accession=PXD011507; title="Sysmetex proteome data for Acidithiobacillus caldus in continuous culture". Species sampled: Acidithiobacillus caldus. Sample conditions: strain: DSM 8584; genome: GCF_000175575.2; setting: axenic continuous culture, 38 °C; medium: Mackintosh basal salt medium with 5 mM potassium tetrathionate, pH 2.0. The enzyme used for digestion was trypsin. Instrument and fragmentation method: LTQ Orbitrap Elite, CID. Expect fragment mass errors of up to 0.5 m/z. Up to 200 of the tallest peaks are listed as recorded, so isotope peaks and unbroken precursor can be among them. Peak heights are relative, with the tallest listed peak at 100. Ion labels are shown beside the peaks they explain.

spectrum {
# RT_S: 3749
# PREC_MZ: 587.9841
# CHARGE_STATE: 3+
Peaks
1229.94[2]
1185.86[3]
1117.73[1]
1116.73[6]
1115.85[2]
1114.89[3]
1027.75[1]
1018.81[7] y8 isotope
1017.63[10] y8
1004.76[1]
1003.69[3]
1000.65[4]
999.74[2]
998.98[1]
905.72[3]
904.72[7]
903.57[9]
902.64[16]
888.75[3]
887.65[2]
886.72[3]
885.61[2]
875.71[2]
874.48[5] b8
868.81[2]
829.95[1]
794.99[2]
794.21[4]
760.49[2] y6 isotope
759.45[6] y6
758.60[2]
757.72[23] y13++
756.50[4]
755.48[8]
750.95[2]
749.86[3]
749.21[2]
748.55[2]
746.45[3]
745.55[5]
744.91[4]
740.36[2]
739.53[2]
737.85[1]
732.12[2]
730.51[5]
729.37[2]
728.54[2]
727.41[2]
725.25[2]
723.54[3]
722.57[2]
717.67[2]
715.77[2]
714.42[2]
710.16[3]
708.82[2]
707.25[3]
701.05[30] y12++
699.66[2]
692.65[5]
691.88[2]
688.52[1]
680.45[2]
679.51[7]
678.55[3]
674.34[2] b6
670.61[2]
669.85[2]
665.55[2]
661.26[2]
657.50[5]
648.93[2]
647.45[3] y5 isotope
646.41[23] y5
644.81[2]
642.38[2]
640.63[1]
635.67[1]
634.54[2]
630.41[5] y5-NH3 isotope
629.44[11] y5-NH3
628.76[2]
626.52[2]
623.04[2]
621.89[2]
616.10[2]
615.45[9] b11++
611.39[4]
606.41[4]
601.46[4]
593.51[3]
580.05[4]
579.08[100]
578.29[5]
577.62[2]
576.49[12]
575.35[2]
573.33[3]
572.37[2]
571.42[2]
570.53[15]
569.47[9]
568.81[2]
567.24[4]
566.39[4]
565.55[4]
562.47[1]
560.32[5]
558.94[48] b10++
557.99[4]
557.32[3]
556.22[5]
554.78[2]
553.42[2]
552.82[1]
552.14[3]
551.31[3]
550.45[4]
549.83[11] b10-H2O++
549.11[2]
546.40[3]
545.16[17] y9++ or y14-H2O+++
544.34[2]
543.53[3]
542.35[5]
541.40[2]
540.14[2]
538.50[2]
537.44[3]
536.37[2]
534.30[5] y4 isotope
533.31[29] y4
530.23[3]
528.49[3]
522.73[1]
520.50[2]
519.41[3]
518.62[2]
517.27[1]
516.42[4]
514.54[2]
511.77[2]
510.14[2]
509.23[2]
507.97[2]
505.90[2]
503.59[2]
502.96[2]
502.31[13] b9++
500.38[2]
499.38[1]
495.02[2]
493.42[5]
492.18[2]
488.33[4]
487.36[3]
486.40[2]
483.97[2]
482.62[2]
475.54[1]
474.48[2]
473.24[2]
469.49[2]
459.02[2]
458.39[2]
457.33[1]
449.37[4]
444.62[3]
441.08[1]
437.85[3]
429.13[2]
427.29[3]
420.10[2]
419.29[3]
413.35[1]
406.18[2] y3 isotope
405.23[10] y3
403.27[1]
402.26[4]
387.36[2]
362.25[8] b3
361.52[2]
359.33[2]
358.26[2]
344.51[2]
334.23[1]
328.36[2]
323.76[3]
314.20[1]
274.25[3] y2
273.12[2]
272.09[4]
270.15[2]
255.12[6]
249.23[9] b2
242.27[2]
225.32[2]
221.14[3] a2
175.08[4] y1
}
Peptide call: [-17.0265]-QHISKPAEELLQMVR - very strong
Calculated mass: 1760.9243 Da; Precursor error: +3.5 ppm; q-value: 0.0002; Residues the ladder does not order: Q1-H2, S4-P6